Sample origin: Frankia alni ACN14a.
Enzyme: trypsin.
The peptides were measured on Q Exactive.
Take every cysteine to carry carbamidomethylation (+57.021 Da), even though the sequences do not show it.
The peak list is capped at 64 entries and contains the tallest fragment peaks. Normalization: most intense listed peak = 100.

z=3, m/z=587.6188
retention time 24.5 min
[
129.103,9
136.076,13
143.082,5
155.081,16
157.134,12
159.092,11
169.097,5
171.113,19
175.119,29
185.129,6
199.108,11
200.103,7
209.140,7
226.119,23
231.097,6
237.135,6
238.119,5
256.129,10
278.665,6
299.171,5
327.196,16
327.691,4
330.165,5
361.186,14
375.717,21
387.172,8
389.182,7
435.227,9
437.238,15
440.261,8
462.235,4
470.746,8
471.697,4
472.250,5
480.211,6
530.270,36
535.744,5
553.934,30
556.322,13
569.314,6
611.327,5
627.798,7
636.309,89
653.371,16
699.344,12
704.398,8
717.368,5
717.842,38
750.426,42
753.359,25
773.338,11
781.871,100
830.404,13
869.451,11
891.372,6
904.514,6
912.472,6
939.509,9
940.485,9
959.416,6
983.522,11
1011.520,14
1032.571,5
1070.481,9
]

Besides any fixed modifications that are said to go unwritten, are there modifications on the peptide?
None to report.

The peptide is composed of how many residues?
The peptide has 17 residues.

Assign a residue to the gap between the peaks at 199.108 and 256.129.
The difference is 57.021, which corresponds to glycine (G), residue mass 57.021.

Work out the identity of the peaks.
136.076 -> immonium Y, 155.081 -> PG internal, 169.097 -> PA internal, 171.113 -> a2, 175.119 -> y1, 199.108 -> b2, 226.119 -> PGA internal, 238.119 -> b3-H2O, 256.129 -> b3, 389.182 -> PGAY internal, 437.238 -> y8^2+, 440.261 -> y4, 530.270 -> y10^2+, 553.934 -> y16^3+, 627.798 -> y12-NH3^2+, 636.309 -> y12^2+, 717.368 -> y7, 717.842 -> y13^2+, 753.359 -> y14^2+, 781.871 -> y15^2+, 830.404 -> y16^2+

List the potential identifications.
1. TPGAYPDADRGGYPPAR (prob. 99%)
Another precursor seems to contribute: TTRPAGDLGAAPPPAAAAR, charge 3, m/z 587.65; its peaks: 556.322 -> y6, 653.371 -> y7, 699.344 -> b7, 750.426 -> y8, 869.451 -> b9, 940.485 -> b10, 1011.520 -> b11